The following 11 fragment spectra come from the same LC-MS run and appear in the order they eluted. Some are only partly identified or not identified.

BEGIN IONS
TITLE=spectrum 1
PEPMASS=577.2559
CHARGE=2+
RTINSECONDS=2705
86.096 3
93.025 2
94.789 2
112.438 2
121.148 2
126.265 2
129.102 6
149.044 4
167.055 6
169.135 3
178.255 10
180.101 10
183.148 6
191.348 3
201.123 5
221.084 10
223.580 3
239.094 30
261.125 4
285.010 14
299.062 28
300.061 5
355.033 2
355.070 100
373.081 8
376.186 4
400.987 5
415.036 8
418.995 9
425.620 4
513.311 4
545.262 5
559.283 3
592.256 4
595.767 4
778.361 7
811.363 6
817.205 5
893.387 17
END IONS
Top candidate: LM[Oxidation]DSVESN[Deamidated]GGK 70%
Labelled peaks:
mz,ion
86.096,Imm-L/I
129.102,y_1-H2O
261.125,b_2
376.186,y_4
545.262,precursor-CH4SO++
592.256,y_6
778.361,y_8
893.387,y_9

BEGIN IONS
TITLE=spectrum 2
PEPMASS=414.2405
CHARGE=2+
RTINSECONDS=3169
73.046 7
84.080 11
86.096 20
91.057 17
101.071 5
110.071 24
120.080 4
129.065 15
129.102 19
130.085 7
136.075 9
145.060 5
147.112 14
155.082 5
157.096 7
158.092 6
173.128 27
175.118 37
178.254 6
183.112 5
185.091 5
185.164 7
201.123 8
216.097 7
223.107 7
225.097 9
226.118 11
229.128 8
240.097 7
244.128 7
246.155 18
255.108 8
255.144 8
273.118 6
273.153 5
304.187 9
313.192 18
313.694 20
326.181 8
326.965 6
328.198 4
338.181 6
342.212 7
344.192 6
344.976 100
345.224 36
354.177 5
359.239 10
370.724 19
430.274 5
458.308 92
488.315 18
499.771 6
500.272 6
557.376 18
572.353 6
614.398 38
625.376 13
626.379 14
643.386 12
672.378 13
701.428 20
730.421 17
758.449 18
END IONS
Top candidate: PSAAAAALR 90%
Cleavages seen: 6 of 8 | Residues whose order the peaks leave open: A7-L8
Labelled peaks:
mz,ion
86.096,Imm-L/I
157.096,a_2
158.092,y_1-NH3
175.118,y_1
185.091,b_2
342.212,y_3-NH3
359.239,y_3
430.274,y_4
572.353,y_6
643.386,y_7
730.421,y_8

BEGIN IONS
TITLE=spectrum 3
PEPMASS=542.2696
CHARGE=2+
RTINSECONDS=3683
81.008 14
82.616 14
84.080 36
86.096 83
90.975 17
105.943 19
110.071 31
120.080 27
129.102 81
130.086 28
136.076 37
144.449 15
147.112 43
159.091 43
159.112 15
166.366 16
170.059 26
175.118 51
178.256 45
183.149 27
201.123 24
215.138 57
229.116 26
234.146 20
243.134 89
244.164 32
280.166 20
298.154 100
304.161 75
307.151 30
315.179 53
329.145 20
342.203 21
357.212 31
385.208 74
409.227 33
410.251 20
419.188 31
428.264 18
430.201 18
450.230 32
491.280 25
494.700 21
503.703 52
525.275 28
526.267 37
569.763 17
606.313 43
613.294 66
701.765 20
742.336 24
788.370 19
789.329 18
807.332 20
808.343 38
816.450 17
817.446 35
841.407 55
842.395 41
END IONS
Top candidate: IEVEPPN[Deamidated]ER 99%
Cleavages seen: 6 of 8 | Residues whose order the peaks leave open: I1-E2
Labelled peaks:
mz,ion
86.096,Imm-L/I
175.118,y_1
215.138,a_2
243.134,b_2
304.161,y_2
307.151,y_5++
342.203,b_3
419.188,y_3
613.294,y_5
742.336,y_6
841.407,y_7

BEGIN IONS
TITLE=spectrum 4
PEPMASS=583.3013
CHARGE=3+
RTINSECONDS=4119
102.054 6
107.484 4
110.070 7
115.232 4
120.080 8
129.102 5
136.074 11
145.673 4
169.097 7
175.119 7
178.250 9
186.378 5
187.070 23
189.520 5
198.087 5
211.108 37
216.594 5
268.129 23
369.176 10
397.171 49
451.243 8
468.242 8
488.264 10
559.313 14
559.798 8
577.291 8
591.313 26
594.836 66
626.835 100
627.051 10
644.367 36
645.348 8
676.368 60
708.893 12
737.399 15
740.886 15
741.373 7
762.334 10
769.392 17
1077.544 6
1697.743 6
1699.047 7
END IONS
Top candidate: LN[Ammonia-loss]GEVAERPQHLVM[Oxidation]R 70%
Labelled peaks:
mz,ion
102.054,Imm-E
110.070,Imm-H
175.119,y_1
187.070,int GE
211.108,b_2
268.129,b_3
369.176,a_4
397.171,b_4
559.313,y_9-CH4SO++
577.291,precursor-H2O+++
591.313,y_9++
594.836,y_10-CH4SO++
626.835,y_10++
644.367,y_11-CH4SO++
676.368,y_11++
708.893,y_12-CH4SO++
737.399,y_13-CH4SO++
740.886,y_12++
769.392,y_13++
1077.544,b_10

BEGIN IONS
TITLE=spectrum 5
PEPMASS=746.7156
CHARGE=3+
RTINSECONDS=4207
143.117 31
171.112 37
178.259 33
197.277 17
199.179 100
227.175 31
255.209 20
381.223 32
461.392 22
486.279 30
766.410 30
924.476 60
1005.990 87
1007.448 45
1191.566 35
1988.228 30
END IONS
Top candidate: LIFNNTSHSEGISANSAIHPK selected as M+1 60%
Labelled peaks:
mz,ion
143.117,int GI-CO
171.112,int GI
199.179,a_2
227.175,b_2
381.223,y_3
766.410,y_7
924.476,y_9
1005.990,y_19++

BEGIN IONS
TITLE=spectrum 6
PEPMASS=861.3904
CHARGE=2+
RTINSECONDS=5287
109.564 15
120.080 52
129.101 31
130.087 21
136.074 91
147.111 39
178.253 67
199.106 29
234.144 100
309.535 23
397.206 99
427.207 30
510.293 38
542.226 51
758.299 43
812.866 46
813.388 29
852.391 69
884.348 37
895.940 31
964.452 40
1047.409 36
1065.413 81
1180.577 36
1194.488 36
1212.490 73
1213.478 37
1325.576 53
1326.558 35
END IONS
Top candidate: PPTMDTDGSYFLYSK 98%
Cleavages seen: 9 of 14 | Residues whose order the peaks leave open: P2-M4, T6-D7, G8-Y10
Labelled peaks:
mz,ion
120.080,Imm-F
129.101,y_1-H2O
130.087,y_1-NH3
136.074,Imm-Y
147.111,y_1
199.106,int PT
234.144,y_2
397.206,y_3
427.207,b_4
510.293,y_4
542.226,b_5
758.299,b_7
812.866,y_14++
852.391,precursor-H2O++
884.348,b_9-H2O
1047.409,b_10-H2O
1065.413,b_10
1194.488,b_11-H2O
1212.490,b_11
1325.576,b_12

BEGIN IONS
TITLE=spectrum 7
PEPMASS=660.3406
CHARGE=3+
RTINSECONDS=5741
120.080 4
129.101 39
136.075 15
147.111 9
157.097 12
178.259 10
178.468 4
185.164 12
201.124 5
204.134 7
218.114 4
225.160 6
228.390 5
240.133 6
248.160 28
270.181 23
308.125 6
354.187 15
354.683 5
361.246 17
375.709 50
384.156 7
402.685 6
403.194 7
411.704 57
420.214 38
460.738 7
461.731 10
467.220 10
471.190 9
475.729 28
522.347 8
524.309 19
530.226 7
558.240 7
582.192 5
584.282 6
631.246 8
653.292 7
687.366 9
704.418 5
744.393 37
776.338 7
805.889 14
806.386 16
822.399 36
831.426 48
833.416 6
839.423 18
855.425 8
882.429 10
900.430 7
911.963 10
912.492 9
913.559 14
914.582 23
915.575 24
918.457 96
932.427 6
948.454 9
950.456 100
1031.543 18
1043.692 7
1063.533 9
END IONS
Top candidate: GVLVSLNDQISSGYYITK with a sodium ion in place of a proton (+21.982 Da); the site is not settled 90%
Labelled peaks:
mz,ion
129.101,a_2
136.075,Imm-Y
147.111,y_1
157.097,b_2
248.160,y_2
270.181,b_3
308.125,int SGY
361.246,y_3
384.156,int GYY
471.190,int SGYY
524.309,y_4
687.366,y_5
744.393,y_6
805.889,y_14++
806.386,y_14++ isotope
831.426,y_7
855.425,y_15++
911.963,y_16++
918.457,y_8
1031.543,y_9

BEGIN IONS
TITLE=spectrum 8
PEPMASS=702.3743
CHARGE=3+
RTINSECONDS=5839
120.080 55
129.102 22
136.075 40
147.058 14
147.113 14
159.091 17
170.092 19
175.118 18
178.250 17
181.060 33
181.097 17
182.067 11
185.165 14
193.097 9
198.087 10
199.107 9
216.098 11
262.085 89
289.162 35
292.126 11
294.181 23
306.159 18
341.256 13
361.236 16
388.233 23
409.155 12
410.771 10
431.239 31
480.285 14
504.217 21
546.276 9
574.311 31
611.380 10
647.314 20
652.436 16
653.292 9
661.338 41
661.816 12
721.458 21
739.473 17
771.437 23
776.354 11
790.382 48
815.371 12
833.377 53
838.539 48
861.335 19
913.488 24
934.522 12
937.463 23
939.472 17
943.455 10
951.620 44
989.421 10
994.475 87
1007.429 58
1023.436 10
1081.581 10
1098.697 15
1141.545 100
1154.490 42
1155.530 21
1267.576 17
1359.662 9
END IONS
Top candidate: KVLPTLSVLFC[+71.0371]GETDHFK 40%
Labelled peaks:
mz,ion
120.080,Imm-F
129.102,y_1-H2O
147.113,y_1
294.181,y_2
341.256,b_3
361.236,b_7-H2O++
410.771,b_8-H2O++
431.239,y_3
504.217,y_8++
611.380,int PTLSVL
647.314,y_5
652.436,b_6
721.458,b_7-H2O
739.473,b_7
776.354,y_6
815.371,y_7-H2O
833.377,y_7
838.539,b_8
939.472,y_16++
951.620,b_9
989.421,y_8-H2O
1007.429,y_8
1098.697,b_10
1154.490,y_9
1267.576,y_10

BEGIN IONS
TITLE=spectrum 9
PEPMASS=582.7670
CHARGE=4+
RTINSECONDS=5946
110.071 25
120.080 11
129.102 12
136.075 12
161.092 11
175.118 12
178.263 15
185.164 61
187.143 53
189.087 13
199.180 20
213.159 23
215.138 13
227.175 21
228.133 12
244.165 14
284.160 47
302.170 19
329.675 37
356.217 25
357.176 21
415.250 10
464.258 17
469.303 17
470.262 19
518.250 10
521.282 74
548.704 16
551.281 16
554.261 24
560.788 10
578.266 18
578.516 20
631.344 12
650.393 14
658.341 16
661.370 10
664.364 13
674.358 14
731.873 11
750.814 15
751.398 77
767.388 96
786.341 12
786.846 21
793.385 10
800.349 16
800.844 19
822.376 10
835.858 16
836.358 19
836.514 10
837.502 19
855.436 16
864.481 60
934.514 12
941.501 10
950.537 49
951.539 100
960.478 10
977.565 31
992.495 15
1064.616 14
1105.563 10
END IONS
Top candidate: DNHATYQLDLFSGVAHGFAAR and a calcium ion in place of two protons (+37.947 Da), position not fixed by the fragments 40%
Labelled peaks:
mz,ion
110.071,Imm-H
120.080,Imm-F
136.075,Imm-Y
175.118,y_1
228.133,int GVA
329.675,y_6++
357.176,int QLD
464.258,y_4
470.262,int QLDL
521.282,y_5
548.704,b_9++
551.281,y_11-H2O++
578.266,precursor-H2O++++
578.516,precursor-NH3++++
658.341,y_6
750.814,b_13++
800.349,b_14++
800.844,b_14++ isotope
835.858,b_15++
836.358,b_15++ isotope

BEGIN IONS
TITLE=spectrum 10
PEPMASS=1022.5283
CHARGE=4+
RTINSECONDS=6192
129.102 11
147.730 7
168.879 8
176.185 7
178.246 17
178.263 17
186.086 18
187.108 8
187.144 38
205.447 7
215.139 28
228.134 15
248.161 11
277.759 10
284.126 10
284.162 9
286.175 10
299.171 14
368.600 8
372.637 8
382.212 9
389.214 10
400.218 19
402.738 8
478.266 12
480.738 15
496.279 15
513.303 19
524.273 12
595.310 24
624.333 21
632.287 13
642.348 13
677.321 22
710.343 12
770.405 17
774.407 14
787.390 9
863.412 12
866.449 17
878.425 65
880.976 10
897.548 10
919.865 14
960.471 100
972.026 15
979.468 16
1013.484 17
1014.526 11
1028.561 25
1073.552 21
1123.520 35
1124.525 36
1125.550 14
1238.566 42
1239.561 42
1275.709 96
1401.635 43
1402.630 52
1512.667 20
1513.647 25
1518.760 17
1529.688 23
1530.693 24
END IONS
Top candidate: KYDVNIIVHIPGTVQTYIINSDGEQSQLPSVAEASSGR selected as M+1 45%; or KYDVN[Deamidated]IIVHIPGTVQTYIINSDGEQSQLPSVAEASSGR 10%
A deamidated peptide is hard to tell from a heavier isotope of the unmodified one.
Labelled peaks, taking the likeliest candidate:
mz,ion
480.738,y_10++
677.321,y_7
863.412,y_9
880.976,b_16-H2O++
960.471,y_10
1073.552,y_11
1275.709,b_11-NH3

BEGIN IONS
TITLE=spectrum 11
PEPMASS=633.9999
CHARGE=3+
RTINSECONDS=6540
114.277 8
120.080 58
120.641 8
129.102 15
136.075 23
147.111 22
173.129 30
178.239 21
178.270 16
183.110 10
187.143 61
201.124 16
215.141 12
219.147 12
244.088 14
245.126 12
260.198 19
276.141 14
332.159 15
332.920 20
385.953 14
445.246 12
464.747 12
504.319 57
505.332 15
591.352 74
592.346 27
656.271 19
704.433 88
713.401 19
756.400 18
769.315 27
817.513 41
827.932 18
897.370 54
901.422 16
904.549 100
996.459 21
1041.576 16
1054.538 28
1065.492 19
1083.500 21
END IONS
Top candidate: GGFQELDQVSLLSPFLK and a sodium ion in place of a proton (+21.982 Da), position not fixed by the fragments 90%
Labelled peaks:
mz,ion
120.080,Imm-F
129.102,y_1-H2O
147.111,y_1
173.129,int SL-CO
201.124,int SL
260.198,y_2
332.159,int SPF
445.246,int LSPF
504.319,y_4
591.352,y_5
704.433,y_6
769.315,b_7
817.513,y_7
897.370,b_8
904.549,y_8

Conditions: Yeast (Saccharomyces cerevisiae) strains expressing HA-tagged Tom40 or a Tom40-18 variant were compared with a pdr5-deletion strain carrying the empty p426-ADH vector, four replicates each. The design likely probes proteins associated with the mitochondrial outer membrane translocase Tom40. Sample details: organism: Saccharomyces cerevisiae. The peptides result from digestion with trypsin. Frag. method: HCD.